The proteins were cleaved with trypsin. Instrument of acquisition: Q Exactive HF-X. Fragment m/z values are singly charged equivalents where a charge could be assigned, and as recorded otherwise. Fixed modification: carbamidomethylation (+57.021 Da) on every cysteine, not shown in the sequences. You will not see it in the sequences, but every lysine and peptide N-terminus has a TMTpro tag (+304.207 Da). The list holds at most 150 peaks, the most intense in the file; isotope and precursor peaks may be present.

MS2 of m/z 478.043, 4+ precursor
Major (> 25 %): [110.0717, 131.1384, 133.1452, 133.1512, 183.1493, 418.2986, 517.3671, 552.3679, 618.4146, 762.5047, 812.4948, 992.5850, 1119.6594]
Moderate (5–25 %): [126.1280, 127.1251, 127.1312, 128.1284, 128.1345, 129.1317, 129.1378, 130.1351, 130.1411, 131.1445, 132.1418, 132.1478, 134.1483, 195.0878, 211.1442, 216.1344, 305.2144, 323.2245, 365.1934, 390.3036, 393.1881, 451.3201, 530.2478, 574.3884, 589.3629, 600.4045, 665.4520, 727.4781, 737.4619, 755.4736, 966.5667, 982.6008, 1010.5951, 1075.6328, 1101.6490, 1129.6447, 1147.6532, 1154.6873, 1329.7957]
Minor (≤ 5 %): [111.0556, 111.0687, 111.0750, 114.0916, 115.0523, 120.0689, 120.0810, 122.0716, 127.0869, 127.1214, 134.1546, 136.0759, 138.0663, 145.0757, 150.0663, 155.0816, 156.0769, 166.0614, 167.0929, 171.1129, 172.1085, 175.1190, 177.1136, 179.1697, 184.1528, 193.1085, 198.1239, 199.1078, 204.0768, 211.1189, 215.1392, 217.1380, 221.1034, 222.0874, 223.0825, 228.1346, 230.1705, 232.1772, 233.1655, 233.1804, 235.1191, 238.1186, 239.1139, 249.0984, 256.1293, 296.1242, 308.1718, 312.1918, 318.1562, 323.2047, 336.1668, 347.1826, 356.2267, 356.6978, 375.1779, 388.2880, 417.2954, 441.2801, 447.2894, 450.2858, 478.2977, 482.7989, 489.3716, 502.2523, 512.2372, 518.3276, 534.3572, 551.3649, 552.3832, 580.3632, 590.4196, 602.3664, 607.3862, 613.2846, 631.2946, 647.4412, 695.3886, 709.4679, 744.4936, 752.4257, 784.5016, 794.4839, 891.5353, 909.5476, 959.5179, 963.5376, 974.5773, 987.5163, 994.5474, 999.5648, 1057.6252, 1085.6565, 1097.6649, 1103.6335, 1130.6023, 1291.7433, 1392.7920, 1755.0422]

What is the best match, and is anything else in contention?
LVTHGPTHPITK (0.99)

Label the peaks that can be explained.
110.0717 (imm. H); 552.3679 (y2); 133.1512 (tag reporter); 183.1493 (internal-PI-CO); 992.5850 (b7-H2O); 418.2986 (b1); 1119.6594 (a8); 762.5047 (y4); 618.4146 (b3); 517.3671 (b2); 133.1452 (tag reporter); 131.1384 (tag reporter); 812.4948 (b5); 134.1483 (tag reporter); 451.3201 (y1); 130.1351 (tag reporter); 129.1317 (tag reporter); 132.1418 (tag reporter); 126.1280 (tag reporter); 755.4736 (b4); 127.1312 (tag reporter); 127.1251 (tag reporter); 128.1345 (tag reporter); 129.1378 (tag reporter); 128.1284 (tag reporter); 132.1478 (tag reporter); 131.1445 (tag reporter); 665.4520 (y3); 1147.6532 (b8); 130.1411 (tag reporter); 600.4045 (b3-H2O); 1010.5951 (b7); 1129.6447 (b8-H2O); 305.2144 (intact tag); 727.4781 (a4); 393.1881 (internal-THGP); 211.1442 (internal-PI); 390.3036 (a1); 1154.6873 (y8); 195.0878 (internal-HG); 982.6008 (y6-H2O); 737.4619 (b4-H2O); 111.0750 (imm. H M+1); 744.4936 (y4-H2O); 239.1139 (internal-TH); 1291.7433 (y9); 184.1528 (internal-PI-CO M+1); 441.2801 (y5-H2O^2); 211.1189 (internal-TH-CO); 238.1186 (internal-GPT-H2O); 489.3716 (a2); 167.0929 (internal-HG-CO); 590.4196 (a3); 909.5476 (b6); 235.1191 (internal-HP); 155.0816 (internal-GP); 794.4839 (b5-H2O); 534.3572 (y2-H2O); 336.1668 (internal-PTH); 312.1918 (internal-PIT); 1392.7920 (y10); 256.1293 (internal-GPT); 1097.6649 (y7); 127.0869 (internal-GP-CO); 784.5016 (a5); 450.2858 (y5^2); 318.1562 (internal-PTH-H2O); 221.1034 (internal-TH-H2O); 647.4412 (y3-H2O); 199.1078 (internal-PT); 891.5353 (b6-H2O); 171.1129 (internal-PT-CO); 215.1392 (internal-IT); 134.1546 (tag reporter); 127.1214 (tag reporter)

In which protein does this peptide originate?
[histone H3]-lysine(4) N-trimethyltransferase (SMYD1, A0A9F2WFV7), residues 420 to 431.

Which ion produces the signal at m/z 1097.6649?
Assignment for m/z 1097.6649: y7, i.e. the last 7 residues (PTHPITK), charge 1+.

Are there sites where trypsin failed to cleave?
No, none.

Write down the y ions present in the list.
y1, y2, y3, y4, y5, y7, y8, y9 and y10.